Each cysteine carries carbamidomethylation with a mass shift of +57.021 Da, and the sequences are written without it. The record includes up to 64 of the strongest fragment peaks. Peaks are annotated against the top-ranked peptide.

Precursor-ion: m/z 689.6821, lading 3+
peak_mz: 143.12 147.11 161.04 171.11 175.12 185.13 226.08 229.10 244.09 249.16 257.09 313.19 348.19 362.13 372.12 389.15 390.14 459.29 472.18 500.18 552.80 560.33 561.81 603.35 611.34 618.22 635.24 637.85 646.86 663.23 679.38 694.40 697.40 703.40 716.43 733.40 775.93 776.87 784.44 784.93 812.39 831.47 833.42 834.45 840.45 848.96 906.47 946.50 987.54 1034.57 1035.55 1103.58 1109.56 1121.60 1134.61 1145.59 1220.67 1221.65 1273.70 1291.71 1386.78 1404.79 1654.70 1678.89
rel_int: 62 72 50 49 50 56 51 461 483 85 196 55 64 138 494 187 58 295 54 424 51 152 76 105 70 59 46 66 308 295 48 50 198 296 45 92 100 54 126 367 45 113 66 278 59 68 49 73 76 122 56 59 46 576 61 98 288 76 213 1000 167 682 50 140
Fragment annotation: internal AV-CO at 143.12, y1 at 147.11, internal AV at 171.11, internal IA at 185.13, internal PSK at 313.19, internal YIA at 348.19, b3 at 389.15, y4 at 459.29, a4 at 472.18, b4 at 500.18, y10-NH3^2 at 552.80, y5 at 560.33, a5 at 635.24, y12-NH3^2 at 637.85, b5 at 663.23, y6-H2O at 679.38, y13-NH3^2 at 694.40, y6 at 697.40, y14-NH3^2 at 775.93, y14^2 at 784.44, y7 at 834.45, y9 at 1034.57, y10-H2O at 1103.58, y10 at 1121.60, y11 at 1220.67, y12-H2O at 1273.70, y12 at 1291.71, y13-H2O at 1386.78, y13 at 1404.79, y15 at 1678.89
Hits:
  CIDQ(-nh3)YIAVSSLHHTPSKK, probability 60%
Precursor neutral mass: 2066.024 Da

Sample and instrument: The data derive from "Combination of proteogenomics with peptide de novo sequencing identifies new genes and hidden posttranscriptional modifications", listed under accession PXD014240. Species sampled: Sordaria macrospora. Conditions of this sample: strain: R19027 (wild type); genotype: wild type; genome: PRJNA391581; material: mycelium; time: 7 days; medium: BMM liquid medium; method: trypsin digestion, pH 8. Protein cleavage by trypsin.